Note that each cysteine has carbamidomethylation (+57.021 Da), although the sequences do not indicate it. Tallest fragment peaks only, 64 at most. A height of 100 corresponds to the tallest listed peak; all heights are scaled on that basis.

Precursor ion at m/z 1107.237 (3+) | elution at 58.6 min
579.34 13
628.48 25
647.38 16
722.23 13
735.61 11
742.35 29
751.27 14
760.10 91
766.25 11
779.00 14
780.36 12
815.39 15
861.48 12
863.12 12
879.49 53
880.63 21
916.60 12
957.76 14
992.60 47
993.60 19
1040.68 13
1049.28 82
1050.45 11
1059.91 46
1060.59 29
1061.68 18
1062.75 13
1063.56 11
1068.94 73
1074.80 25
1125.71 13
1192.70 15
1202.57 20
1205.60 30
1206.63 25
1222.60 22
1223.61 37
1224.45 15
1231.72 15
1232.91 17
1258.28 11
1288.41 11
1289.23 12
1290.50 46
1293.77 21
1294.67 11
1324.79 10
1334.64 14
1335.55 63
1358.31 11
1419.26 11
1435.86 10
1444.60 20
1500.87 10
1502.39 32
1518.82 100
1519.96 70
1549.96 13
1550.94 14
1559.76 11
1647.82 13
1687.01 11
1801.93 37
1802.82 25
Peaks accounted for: y6 628.48 | y12++ 647.38 | y7 742.35 | y14++ 760.10 | b16++ 780.36 | y8-H2O 861.48 | y8 879.49 | y8 M+1 880.63 | y17++ 916.60 | y9 992.60 | y9 M+1 993.60 | y20++ 1049.28 | precursor-H3PO4+++ 1074.80 | b12-H3PO4 1125.71 | y11 1192.70 | b12-H2O 1205.60 | b12-H2O M+1 1206.63 | b13-H3PO4 1222.60 | b12 1223.61 | b12 M+1 1224.45 | y24-H2O++ 1232.91 | y25++ 1290.50 | y12 1293.77 | y12 M+1 1294.67 | y26-H3PO4++ 1324.79 | b28-H2O++ 1435.86 | y14-H2O 1500.87 | b29++ 1502.39 | y14 1518.82 | y14 M+1 1519.96 | y30-H2O++ 1550.94 | b16 1559.76 | y15 1647.82 | b18 1801.93 | b18 M+1 1802.82
Sequence: NSSAITS(ph)PKGSLPPAALEPQTTVIHNPVDGIK
Confidence: 0.55
Also possible: NS(ph)SAITSPKGSLPPAALEPQTTVIHNPVDGIK (prob. 0.20); NSS(ph)AITSPKGSLPPAALEPQTTVIHNPVDGIK (prob. 0.15); NSSAIT(ph)SPKGSLPPAALEPQTTVIHNPVDGIK (prob. 0.05)
Observed mass: 3318.689 Da

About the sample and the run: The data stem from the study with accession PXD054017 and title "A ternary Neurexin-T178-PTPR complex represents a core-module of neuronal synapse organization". Species listed for the study: Mus musculus and Rattus norvegicus. Recorded for this sample: material: brain membrane fraction; genotype: NRX3 knockout; treatment: affinity purification with anti-NRX3; method: Orbitrap Elite, CID top10. Proteolysis was carried out with trypsin. For these spectra the fragmentation method was CID. Low-resolution MS/MS; allow 0.5 m/z on fragment masses.